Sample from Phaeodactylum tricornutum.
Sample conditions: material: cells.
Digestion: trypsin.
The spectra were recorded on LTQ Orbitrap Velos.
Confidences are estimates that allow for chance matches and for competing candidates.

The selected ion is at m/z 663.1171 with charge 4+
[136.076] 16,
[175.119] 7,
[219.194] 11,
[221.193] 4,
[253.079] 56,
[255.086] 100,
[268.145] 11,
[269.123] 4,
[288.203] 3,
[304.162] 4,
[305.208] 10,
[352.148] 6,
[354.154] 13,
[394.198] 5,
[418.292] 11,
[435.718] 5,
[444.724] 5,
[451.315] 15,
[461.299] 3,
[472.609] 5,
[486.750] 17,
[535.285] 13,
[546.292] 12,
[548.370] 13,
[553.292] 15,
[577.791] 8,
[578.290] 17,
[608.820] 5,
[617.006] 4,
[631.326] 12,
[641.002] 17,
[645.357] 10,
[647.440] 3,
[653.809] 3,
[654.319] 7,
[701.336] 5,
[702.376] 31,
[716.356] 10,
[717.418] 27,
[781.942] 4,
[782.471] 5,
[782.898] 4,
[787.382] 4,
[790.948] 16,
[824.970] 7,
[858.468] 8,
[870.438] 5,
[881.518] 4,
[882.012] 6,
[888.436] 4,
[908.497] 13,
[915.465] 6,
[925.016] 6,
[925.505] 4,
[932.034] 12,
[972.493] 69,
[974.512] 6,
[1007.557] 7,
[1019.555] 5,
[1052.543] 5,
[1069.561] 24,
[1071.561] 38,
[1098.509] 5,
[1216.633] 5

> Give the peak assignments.
- y(1) +R, 175.119
- y(2) +L, 288.203
- y(4) +EE, 546.292
- y(5) +V, 645.357
- y(6) +G, 702.376
- y(8) +GV, 858.468
- y(10) +PN, 1069.561
- y(10)++, 535.285
- y(11) +F, 1216.633
- y(11)++, 608.820
- y(12)++ +K[+304.2054], 824.970
- y(13)++ +L, 881.518
- y(14)++ +T, 932.034
- b(2) +[+304.2054]-TM[+15.9949], 553.292
- b(3) +Y, 716.356
- b(5) +AT, 888.436
- b(7)++ +LK[+304.2054], 717.418
- b(8)++ +F, 790.948
- b(11)++ +PNG, 925.016
- y(10)-NH3, 1052.543
- b(5)-H2O, 870.438
- b(8)-H2O++, 781.942
- int. PNG, 269.123
- int. TLK[+304.2054], 647.440
- immonium Y, 136.076
- y(13)++ isotope, 882.012

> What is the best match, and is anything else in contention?
[+304.2054]-TM[+15.9949]YATLK[+304.2054]FPNGVGVEELR - very strong

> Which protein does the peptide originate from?
Uncharacterized protein (PTTT1_LOCUS6283, A0A8J9X0Y9), residues 137 to 154.

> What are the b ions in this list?
b2, b3, b5, b7, b8 and b11.

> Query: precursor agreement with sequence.
Compared with the calculated m/z (663.1187), the error amounts to -2.4 ppm.

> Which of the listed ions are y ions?
y1, y2, y4, y5, y6, y8, y10, y11, y12, y13 and y14.